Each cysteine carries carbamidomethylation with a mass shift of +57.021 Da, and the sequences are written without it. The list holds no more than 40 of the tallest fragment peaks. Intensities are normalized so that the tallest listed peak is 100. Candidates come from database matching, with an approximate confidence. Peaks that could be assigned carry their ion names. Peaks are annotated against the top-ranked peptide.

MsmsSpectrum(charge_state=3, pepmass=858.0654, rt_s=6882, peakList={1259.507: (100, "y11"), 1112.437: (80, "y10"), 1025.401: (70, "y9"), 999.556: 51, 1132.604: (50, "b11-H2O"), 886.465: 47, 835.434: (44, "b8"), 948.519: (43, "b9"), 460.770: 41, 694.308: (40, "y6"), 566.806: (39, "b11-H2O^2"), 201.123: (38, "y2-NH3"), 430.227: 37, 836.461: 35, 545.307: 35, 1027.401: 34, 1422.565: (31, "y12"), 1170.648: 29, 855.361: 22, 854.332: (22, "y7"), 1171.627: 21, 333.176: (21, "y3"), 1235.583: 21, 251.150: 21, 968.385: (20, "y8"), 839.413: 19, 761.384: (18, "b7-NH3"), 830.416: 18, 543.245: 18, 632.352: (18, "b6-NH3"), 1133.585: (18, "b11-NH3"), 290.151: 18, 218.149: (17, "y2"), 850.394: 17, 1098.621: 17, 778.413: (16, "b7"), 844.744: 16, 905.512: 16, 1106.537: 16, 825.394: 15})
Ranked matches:
1. [+43.0058]-HLGLGKEGITTYFSGNCTMEDAK (90%)
2. HLGLGK[+43.0058]EGITTYFSGNCTMEDAK (5%)
The fragments leave the site open.
Mods: carbamylation on the N-terminus; Formula: C109H170N30O38S2; Matched intensity: 55%; Protein match: Dipeptidyl peptidase 3 (DPP3, Q9NY33); Measured neutral mass: 2571.174 Da

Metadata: In terms of species, the sample is from Homo sapiens. Sample conditions: strain: LoVo. Protease: trypsin. Frag. method: HCD.